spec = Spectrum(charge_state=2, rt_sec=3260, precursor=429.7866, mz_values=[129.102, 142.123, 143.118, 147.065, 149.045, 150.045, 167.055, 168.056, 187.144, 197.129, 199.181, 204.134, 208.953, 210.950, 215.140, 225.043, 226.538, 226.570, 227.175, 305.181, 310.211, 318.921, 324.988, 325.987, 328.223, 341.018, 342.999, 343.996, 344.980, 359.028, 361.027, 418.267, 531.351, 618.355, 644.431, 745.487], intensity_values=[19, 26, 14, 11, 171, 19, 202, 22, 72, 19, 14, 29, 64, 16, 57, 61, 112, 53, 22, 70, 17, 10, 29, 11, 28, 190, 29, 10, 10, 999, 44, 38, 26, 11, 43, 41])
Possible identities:
- ITLLITGK - almost certain
PTMs: none
Precursor mass error: +0.0 ppm
Intensity explained: 18%
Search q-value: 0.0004
Order not shown by the fragments: G7-K8
What each peak is: 187.144 -> a2, 305.181 -> y3, 215.140 -> b2, 644.431 -> y6, 745.487 -> y7, 418.267 -> y4, 204.134 -> y2, 328.223 -> b3, 531.351 -> y5, 129.102 -> y1-H2O, 197.129 -> b2-H2O, 310.211 -> b3-H2O

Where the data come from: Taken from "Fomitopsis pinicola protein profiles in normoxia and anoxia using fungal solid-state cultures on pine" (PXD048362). Origin (species): Fomitopsis pinicola. Digestion enzyme: trypsin. The mass spectrometer was Orbitrap Exploris 480.